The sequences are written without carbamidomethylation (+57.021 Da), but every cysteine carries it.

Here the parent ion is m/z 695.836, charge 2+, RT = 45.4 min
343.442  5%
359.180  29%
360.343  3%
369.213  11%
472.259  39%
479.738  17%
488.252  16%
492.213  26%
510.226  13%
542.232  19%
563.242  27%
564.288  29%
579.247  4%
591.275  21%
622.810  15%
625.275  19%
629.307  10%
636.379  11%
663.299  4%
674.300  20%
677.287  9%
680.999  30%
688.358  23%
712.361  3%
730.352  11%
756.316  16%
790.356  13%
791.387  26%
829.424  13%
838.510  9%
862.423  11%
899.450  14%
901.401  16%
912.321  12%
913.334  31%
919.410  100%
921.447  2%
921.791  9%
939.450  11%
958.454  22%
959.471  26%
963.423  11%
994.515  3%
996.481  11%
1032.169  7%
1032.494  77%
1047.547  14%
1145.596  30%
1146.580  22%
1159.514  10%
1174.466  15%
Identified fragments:
b3	359.180
b4	472.259
y4	492.213
y5	563.242
y10-H2O++	564.288
y6	677.287
y7	790.356
b8	899.450
y8-H2O	901.401
y8	919.410
y9	1032.494
y10	1145.596
Top hit: NMILELNASDDR 0.99
Modified residues: none | Elemental formula: C56H95N17O22S | Calculated mass: 1389.6558 Da | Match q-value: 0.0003 | Order not shown by the fragments: N1-M2, S9-R12

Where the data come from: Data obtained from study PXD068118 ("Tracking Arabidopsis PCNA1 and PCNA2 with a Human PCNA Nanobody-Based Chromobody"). Sample species: Arabidopsis thaliana. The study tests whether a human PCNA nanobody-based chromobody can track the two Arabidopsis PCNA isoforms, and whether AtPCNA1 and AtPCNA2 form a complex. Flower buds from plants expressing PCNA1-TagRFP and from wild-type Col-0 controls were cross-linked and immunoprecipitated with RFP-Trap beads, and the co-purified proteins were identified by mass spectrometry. Experimental condition: material: flower buds; genotype: pPCNA1-PCNA1-TagRFP expressing; treatment: pull-down with RFP-Trap; extract: formaldehyde cross-linked RFP-Trap immunoprecipitate. Digestion: trypsin. Acquisition was done on timsTOF Pro 2.